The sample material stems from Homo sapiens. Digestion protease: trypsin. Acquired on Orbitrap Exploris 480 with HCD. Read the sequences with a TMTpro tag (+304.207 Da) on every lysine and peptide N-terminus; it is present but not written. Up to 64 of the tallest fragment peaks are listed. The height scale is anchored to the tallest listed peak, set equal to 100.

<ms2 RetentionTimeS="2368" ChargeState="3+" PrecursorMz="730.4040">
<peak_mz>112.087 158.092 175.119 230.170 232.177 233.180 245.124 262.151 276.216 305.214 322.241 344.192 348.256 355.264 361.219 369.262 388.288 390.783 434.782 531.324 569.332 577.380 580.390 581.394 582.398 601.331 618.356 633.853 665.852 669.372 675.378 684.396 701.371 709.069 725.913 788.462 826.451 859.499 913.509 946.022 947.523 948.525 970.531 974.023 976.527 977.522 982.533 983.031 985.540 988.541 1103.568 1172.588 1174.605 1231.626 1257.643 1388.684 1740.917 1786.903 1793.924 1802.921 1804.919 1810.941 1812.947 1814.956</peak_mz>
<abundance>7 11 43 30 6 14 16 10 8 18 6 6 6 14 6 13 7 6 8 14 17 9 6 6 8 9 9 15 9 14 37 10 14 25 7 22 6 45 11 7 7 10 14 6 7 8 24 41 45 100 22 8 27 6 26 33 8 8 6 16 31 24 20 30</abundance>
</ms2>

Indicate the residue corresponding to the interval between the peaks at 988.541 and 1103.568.
A gap of 115.027 fits aspartate (D), residue mass 115.027.

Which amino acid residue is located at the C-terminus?
R, arginine.

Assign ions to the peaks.
175.119 → y1 +R
262.151 → y2 +S
361.219 → y3 +V
531.324 → y5 +GL
618.356 → y6 +S
675.378 → y7 +G
788.462 → y8 +L
859.499 → y9 +A
988.541 → y10 +E
1103.568 → y11 +D
1174.605 → y12 +A
369.262 → b1²⁺ +K
434.782 → b2²⁺ +M
601.331 → b5²⁺ +M[Oxidation]AD
665.852 → b6²⁺ +E
701.371 → b7²⁺ +A
158.092 → y1-NH3
245.124 → y2-NH3
344.192 → y3-NH3
970.531 → y10-H2O
1257.643 → y13-CH4SO
1388.684 → y14-CH4SO
709.069 → p-CH4SO³⁺
112.087 → R-NH3 immonium
305.214 → intact tag

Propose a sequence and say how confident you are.
KMM[Oxidation]ADEALGSGLVSR
P(correct): 95%
Could also be: KM[Oxidation]MADEALGSGLVSR (prob. 5%)
Same sequence; the site is what is uncertain.

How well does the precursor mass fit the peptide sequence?
Error in ppm: +2.8 (calculated m/z 730.4020).